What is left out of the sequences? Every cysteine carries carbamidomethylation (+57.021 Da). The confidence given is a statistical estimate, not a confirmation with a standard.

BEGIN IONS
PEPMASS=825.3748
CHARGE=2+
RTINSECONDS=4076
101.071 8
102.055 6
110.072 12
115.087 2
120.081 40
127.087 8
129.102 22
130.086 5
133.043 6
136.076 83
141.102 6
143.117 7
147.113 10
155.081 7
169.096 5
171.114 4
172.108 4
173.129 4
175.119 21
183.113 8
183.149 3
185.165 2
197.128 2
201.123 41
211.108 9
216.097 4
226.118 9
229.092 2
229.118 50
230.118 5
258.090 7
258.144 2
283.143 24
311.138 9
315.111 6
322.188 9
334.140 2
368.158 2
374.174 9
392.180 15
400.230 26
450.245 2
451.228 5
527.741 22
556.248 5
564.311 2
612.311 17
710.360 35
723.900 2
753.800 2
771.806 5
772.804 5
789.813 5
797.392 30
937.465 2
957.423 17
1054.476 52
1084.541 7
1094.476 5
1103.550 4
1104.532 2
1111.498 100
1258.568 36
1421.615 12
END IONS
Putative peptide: EVYFGPCSPYQFR
Estimated confidence: near certain, 99%
Modified residues: only the fixed ones; Theoretical neutral mass: 1648.7344 Da; Precursor mass error: +0.4 ppm; Matched intensity: 77%; Backbone bonds with an ion: 10 of 12
Annotation:
1111.498 y9
136.076 immonium Y
1054.476 y8
229.118 b2
201.123 a2
120.081 immonium F
1258.568 y10
710.360 y5
797.392 y6
283.143 internal YF-CO
527.741 y8^2
175.119 y1
957.423 y7
392.180 b3
1421.615 y11
374.174 b3-H2O
322.188 y2
211.108 b2-H2O
311.138 internal YF
101.071 immonium Q
127.087 internal GP-CO
155.081 internal GP
258.090 internal PC
133.043 immonium C(cam)
102.055 a1
315.111 internal GPC
1094.476 y9-NH3
230.118 b2 isotope
556.248 y9^2
368.158 internal YFG
450.245 y3

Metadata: Organism(s): Homo sapiens. Fragmentation mode: HCD.